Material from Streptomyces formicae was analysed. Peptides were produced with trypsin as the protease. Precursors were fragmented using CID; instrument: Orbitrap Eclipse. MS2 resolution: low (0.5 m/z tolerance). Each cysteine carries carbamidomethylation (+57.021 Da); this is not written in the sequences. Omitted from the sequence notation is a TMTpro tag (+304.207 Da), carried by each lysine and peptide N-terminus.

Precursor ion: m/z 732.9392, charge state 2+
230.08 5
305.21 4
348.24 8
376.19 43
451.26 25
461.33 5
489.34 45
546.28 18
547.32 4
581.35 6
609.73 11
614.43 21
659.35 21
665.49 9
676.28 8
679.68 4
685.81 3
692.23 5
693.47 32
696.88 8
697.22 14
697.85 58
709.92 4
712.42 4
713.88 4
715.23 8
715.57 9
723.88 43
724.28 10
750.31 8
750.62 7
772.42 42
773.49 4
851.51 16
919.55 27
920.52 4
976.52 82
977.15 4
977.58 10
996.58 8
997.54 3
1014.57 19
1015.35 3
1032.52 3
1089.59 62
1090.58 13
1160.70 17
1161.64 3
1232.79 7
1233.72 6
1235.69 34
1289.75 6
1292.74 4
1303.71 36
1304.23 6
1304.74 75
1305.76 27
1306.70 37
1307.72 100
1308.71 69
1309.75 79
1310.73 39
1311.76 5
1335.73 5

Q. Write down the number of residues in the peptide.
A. 8 amino acid residues.

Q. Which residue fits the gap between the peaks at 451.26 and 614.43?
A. Spacing 163.17 -> tyrosine (Y), residue mass 163.06.

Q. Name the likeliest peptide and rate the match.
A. ALGFGTYK (very strong)

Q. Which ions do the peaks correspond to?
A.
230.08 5 unknown
305.21 4 unknown
348.24 8 a1
376.19 43 b1
451.26 25 y1
461.33 5 a2
489.34 45 b2
546.28 18 b3
547.32 4 b3 isotope
581.35 6 unknown
609.73 11 unknown
614.43 21 y2
659.35 21 unknown
665.49 9 unknown
676.28 8 unknown
679.68 4 unknown
685.81 3 unknown
692.23 5 unknown
693.47 32 b4
696.88 8 unknown
697.22 14 unknown
697.85 58 unknown
709.92 4 unknown
712.42 4 unknown
713.88 4 unknown
715.23 8 unknown
715.57 9 y3
723.88 43 parent-H2O++
724.28 10 unknown
750.31 8 b5
750.62 7 unknown
772.42 42 y4
773.49 4 y4 isotope
851.51 16 b6
919.55 27 y5
920.52 4 y5 isotope
976.52 82 y6
977.15 4 unknown
977.58 10 unknown
996.58 8 b7-H2O
997.54 3 unknown
1014.57 19 b7
1015.35 3 unknown
1032.52 3 unknown
1089.59 62 y7
1090.58 13 y7 isotope
1160.70 17 unknown
1161.64 3 unknown
1232.79 7 unknown
1233.72 6 unknown
1235.69 34 unknown
1289.75 6 unknown
1292.74 4 unknown
1303.71 36 unknown
1304.23 6 unknown
1304.74 75 unknown
1305.76 27 unknown
1306.70 37 unknown
1307.72 100 unknown
1308.71 69 unknown
1309.75 79 unknown
1310.73 39 unknown
1311.76 5 unknown
1335.73 5 unknown

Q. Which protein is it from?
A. Carbamoyl phosphate synthase small chain (carA, A0A291Q454), residues 273 to 280.

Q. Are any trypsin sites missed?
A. None were missed.

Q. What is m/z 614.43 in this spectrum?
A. m/z: 614.43 | Ion: y2 | Description: the last 2 residues (YK), charge 1+

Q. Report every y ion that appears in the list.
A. y1, y2, y3, y4, y5, y6 and y7.